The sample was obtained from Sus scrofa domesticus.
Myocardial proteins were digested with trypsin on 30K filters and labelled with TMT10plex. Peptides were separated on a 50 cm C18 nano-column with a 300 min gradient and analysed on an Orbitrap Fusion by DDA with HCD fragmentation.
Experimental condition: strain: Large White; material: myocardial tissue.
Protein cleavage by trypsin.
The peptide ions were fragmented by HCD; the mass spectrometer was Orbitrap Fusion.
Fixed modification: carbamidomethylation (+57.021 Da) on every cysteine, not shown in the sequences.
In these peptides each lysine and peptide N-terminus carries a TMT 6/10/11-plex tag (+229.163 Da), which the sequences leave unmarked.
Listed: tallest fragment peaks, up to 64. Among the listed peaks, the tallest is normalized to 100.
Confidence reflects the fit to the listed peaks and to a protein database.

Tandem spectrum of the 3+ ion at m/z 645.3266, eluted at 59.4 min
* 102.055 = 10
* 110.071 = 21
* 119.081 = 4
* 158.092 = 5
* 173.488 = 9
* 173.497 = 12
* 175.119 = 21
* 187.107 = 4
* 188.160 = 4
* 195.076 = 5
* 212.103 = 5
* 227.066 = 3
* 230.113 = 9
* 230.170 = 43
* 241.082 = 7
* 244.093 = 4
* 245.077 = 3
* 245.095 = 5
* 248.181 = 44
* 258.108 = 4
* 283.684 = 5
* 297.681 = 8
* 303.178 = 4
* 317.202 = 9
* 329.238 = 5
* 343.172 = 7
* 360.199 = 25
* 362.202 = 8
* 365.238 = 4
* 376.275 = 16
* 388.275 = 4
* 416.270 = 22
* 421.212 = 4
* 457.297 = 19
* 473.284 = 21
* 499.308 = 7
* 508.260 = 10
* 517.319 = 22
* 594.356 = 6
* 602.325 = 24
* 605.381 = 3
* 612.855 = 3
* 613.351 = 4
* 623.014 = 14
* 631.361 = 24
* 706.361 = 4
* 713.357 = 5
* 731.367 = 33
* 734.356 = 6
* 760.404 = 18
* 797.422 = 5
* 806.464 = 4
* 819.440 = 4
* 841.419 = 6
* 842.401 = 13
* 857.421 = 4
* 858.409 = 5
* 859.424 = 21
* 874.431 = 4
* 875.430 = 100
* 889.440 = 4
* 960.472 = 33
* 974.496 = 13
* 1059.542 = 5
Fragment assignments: 102.055 = imm. E, 158.092 = y1-NH3, 175.119 = y1, 212.103 = int TQ-H2O, 227.066 = int ED-H2O, 230.113 = int TQ, 230.170 = tag ion, 244.093 = int NE, 245.077 = int ED, 258.108 = int QE, 303.178 = y3, 317.202 = b1, 343.172 = y4-NH3, 360.199 = y4, 388.275 = a2, 416.270 = b2, 421.212 = y8-H2O++, 473.284 = y5, 499.308 = b3-H2O, 517.319 = b3, 602.325 = y6, 613.351 = b4-H2O, 631.361 = b4, 713.357 = y7-H2O, 731.367 = y7, 760.404 = b5, 841.419 = y8-H2O, 842.401 = y8-NH3, 857.421 = b6-H2O, 858.409 = b6-NH3, 859.424 = y8, 875.430 = b6, 960.472 = y9, 974.496 = b7, 1059.542 = y10
Proposed peptide: SVTNEDVTQEELGGAR
Conf.: very strong, 99%
Mods: only the fixed ones
Molecular formula: C76[13C]4H133N22[15N]O32
Monoisotopic mass: 1932.9592 Da
Precursor mass error: -0.6 ppm
Backbone bonds with an ion: 14 of 15
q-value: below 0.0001
Measured neutral mass: 1932.958 Da
Order taken from the database: G14-A15